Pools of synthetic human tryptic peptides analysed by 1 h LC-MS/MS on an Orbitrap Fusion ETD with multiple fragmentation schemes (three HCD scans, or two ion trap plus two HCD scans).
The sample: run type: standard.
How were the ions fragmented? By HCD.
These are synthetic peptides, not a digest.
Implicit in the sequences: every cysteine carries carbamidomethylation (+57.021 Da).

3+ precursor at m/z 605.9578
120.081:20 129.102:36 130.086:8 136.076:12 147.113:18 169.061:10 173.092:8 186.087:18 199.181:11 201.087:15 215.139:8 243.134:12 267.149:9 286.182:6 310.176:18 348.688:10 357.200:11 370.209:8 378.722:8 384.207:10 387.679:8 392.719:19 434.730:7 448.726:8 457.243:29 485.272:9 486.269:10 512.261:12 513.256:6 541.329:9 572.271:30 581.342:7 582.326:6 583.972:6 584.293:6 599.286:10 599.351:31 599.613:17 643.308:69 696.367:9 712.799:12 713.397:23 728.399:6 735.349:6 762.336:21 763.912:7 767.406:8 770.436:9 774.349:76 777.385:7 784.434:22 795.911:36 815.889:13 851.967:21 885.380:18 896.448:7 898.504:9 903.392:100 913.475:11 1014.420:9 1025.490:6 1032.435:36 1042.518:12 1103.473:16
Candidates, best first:
* GQKATLNAEEMADFYK (confident, 99%)
Molecular formula: C79H122N20O27S | Monoisotopic mass: 1814.8509 Da | Error: +0.4 ppm | Cleavages seen: 12 of 15 | Residues whose order the peaks leave open: G1-Q2, K3-T5
Explained peaks: 120.081 (immonium F), 129.102 (y1-H2O), 130.086 (y1-NH3), 136.076 (immonium Y), 147.113 (y1), 169.061 (b2-NH3), 173.092 (int. AT), 186.087 (b2), 201.087 (int. AE), 215.139 (int. TL), 310.176 (y2), 348.688 (b7-NH3++), 357.200 (b7++), 384.207 (b8-NH3++), 387.679 (y6++), 392.719 (b8++), 448.726 (b9-NH3++), 457.243 (y3), 486.269 (b5), 572.271 (y4), 581.342 (b6-H2O), 582.326 (b6-NH3), 599.351 (b6), 643.308 (y5), 696.367 (b7-NH3), 713.397 (b7), 767.406 (b8-NH3), 774.349 (y6), 784.434 (b8), 815.889 (y14++), 885.380 (y7-H2O), 896.448 (b9-NH3), 903.392 (y7), 913.475 (b9), 1014.420 (y8-H2O), 1025.490 (b10-NH3), 1032.435 (y8), 1042.518 (b10), 1103.473 (y9)